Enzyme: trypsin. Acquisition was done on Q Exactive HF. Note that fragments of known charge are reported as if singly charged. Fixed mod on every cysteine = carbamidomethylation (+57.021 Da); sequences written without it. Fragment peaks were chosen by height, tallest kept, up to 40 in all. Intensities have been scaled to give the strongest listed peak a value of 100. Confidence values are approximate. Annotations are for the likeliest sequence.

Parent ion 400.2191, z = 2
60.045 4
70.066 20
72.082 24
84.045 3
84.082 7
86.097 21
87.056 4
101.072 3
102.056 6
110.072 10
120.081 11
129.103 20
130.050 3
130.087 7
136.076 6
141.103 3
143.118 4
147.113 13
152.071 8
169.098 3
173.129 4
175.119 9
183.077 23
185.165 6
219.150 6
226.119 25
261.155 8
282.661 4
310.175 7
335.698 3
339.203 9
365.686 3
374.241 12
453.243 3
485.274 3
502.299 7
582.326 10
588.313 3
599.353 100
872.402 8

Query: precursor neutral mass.
798.424 Da [(m/z − 1.00728) × 2].

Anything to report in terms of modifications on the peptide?
Yes, this peptide carries acetylation on the N-terminus.

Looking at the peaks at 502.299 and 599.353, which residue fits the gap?
Gap of 97.054 observed, consistent with residue mass 97.053 for proline (P).

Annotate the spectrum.
immonium S: 60.045
immonium P: 70.066
immonium Q-NH3: 84.045
immonium K-NH3: 84.082
immonium L/I: 86.097
immonium N: 87.056
immonium Q: 101.072
a1: 102.056
y1-H2O: 129.103
b1: 130.050
y1-NH3: 130.087
internal AP-CO: 141.103
y1: 147.113
internal AP: 169.098
b2-H2O: 183.077
internal PQ: 226.119
y2: 261.155
y6²⁺: 335.698
internal PQL: 339.203
y3: 374.241
y4-NH3: 485.274
y4: 502.299
y5-NH3: 582.326
y5: 599.353

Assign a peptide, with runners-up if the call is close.
1. [+42.0106]-SAPQLNK - 0.99